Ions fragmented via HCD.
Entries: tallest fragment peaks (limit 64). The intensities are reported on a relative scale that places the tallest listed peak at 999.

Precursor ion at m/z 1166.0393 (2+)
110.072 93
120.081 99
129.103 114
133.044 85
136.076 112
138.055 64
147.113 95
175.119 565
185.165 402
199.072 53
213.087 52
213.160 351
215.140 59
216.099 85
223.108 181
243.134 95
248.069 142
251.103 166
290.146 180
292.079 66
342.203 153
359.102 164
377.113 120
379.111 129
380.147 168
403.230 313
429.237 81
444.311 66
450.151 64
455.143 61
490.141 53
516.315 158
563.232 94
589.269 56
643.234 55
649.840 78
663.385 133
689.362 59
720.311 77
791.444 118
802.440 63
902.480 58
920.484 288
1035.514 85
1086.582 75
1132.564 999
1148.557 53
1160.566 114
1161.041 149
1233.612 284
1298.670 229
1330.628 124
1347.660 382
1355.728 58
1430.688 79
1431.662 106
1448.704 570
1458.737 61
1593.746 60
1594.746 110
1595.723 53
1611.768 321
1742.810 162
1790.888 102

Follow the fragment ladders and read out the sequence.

The precursor, m/z 1166.0393 with charge state 2+, has neutral mass 2330.064 Da.

For the y series, read from the C-terminus and start from water plus a proton (19.018):
y1 175.119: +156.101 = R
y2 290.146: +115.027 = D
y3 403.230: +113.084 = L/I
y4 516.315: +113.085 = L/I
y5 663.385: +147.070 = F
y6 791.444: +128.059 = Q
y7 920.484: +129.040 = E
y8 1035.514: +115.030 = D
y9 1132.564: +97.050 = P
y10 1233.612: +101.048 = T
y11 1347.660: +114.048 = N
y12 1448.704: +101.044 = T
y13 1611.768: +163.064 = Y
y14 1742.810: +131.042 = M
Taking the last y ion from MH+ leaves 588.26 = a stretch that the mass alone does not identify

From the N-terminus, the b series, with one proton (1.007) as its origin:
b2 213.160: +212.153 = maybe L/I + V; order not shown
b3 342.203: +129.043 = E
b4 429.237: +87.034 = S
b5 589.269: +160.032 = C(+57.02)
b6 720.311: +131.042 = M

What the steps support is {212.153}ESC(cam)MYTNTPDEQFLLDR; they leave the rest open. Each L may be isoleucine.

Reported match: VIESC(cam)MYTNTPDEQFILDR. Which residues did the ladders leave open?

- VI: calculated 212.152, observed 212.153
Peptide mass: 2330.056 Da (calculated).

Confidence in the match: 99%
Identified fragments: immonium F = 120.081 | immonium C(cam) = 133.044 | immonium Y = 136.076 | y(1) = 175.119 | a(2) = 185.165 | int PD = 213.087 | b(2) = 213.160 | int IE-CO = 215.140 | int TN = 216.099 | int IE = 243.134 | int SC(cam) = 248.069 | y(2) = 290.146 | int C(cam)M = 292.079 | b(3) = 342.203 | int ESC(cam)-H2O = 359.102 | int ESC(cam) = 377.113 | int SC(cam)M = 379.111 | y(3) = 403.230 | b(4) = 429.237 | int C(cam)MY = 455.143 | y(4) = 516.315 | b(5) = 589.269 | y(5) = 663.385 | b(6) = 720.311 | y(6) = 791.444 | y(7)-H2O = 902.480 | y(7) = 920.484 | y(8) = 1035.514 | y(9) = 1132.564 | y(10) = 1233.612 | y(11)-NH3 = 1330.628 | y(11) = 1347.660 | y(12)-H2O = 1430.688 | y(12) = 1448.704 | y(13)-H2O = 1593.746 | y(13)-NH3 = 1594.746 | y(13) = 1611.768 | y(14) = 1742.810